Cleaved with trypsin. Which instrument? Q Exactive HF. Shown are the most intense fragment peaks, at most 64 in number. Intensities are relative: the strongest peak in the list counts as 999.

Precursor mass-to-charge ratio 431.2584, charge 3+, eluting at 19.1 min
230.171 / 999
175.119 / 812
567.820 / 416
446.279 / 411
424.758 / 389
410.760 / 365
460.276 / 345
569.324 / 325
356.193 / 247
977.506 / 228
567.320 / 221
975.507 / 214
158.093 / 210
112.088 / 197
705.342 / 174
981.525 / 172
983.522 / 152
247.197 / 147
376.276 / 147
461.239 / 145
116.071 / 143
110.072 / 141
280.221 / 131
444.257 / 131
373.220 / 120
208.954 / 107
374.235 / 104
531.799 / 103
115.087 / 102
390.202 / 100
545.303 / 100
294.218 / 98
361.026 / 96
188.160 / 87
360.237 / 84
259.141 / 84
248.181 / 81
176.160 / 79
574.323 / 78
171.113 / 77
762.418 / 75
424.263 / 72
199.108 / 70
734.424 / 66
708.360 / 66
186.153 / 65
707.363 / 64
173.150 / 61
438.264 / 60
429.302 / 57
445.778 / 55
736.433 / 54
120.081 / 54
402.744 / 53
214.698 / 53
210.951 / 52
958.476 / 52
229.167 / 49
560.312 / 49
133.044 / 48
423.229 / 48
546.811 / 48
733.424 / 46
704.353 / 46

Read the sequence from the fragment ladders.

A neutral mass of 1290.753 Da follows from the precursor at m/z 431.2584 with charge 3+.

y series, C-terminal end first, starting from the mass of water plus a proton (19.018):
y1 175.119: +156.101 = R
y3 373.220: +198.101 = perhaps P + T (order unknown)
y4 444.257: +71.037 = A
y5 545.303: +101.046 = T
y6 705.342: +160.039 = C(+57.02)
Step from the last y ion to MH+: 586.42 = K(+229.16) with the terminal +229.16

These singly charged ions give only part of the sequence: (+229.16)-K(+229.16)C(+57.02)TA[198.101]R.

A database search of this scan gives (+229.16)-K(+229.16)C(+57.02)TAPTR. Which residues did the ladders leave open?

PT accounts for the 198.101 gap (calc. 198.100).
Total: 1290.748 Da calculated, 1290.753 Da from the precursor.

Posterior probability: 99%
What each peak is:
whole tag: 230.171
y1: 175.119
b3^2: 424.758
b4^2: 460.276
y3-NH3: 356.193
y1-NH3: 158.093
imm. R-NH3: 112.088
y6: 705.342
y4: 444.257
y3: 373.220
b2^2: 374.235
y5: 545.303
b1^2: 294.218
y2-NH3: 259.141
imm. C(cam): 133.044